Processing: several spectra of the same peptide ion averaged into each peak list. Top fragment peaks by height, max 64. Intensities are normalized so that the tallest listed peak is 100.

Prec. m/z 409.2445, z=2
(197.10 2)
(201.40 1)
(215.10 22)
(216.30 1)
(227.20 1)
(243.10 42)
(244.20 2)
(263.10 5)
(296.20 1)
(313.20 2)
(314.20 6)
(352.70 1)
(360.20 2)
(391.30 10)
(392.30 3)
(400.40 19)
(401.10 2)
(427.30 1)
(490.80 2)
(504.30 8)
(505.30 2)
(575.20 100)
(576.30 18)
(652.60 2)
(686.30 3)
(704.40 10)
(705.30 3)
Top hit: IEALKPF - 99%
Theoretical neutral mass: 816.4745 Da | Explained intensity: 93% | Bonds covered: 5 of 6 | From protein: Xaa-Pro dipeptidase (pepQ, P21165) | Position in protein: 411-417 | Species: Escherichia coli | Order taken from the database: P6-F7
Fragment annotation: [(575.20, "y5"), (243.10, "b2"), (215.10, "a2"), (400.40, "precursor-H2O++"), (576.30, "y5 isotope"), (704.40, "y6"), (391.30, "y3"), (504.30, "y4"), (314.20, "b3"), (263.10, "y2"), (705.30, "y6 isotope"), (686.30, "y6-H2O"), (392.30, "y3 isotope"), (505.30, "y4 isotope"), (427.30, "b4")]

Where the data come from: Biological source: Escherichia coli. Dissociation method: CID. Fragments were measured at unit resolution, so match them within 0.5 m/z.